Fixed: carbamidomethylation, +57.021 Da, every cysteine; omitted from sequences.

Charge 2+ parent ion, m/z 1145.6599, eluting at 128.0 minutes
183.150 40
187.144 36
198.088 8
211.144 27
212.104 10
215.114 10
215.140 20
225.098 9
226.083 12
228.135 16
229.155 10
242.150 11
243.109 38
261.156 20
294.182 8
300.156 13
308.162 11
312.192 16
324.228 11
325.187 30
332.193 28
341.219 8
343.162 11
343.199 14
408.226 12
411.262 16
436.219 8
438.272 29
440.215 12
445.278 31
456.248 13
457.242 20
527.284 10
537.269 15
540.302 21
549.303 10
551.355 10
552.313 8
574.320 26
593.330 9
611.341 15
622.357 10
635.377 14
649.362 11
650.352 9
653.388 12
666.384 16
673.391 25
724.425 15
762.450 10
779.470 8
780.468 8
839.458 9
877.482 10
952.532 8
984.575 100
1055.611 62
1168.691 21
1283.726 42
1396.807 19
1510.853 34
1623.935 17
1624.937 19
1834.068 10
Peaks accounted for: none
Possible identities: no confident match

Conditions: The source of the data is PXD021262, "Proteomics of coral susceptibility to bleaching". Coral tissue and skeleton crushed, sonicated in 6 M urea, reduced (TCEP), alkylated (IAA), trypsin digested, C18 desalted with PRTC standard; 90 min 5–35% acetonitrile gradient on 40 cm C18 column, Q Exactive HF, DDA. Conditions of this sample: organism: Montipora capitata; material: coral tissue and skeletal matrix. Proteolytic enzyme: trypsin. Fragment ions were generated by HCD.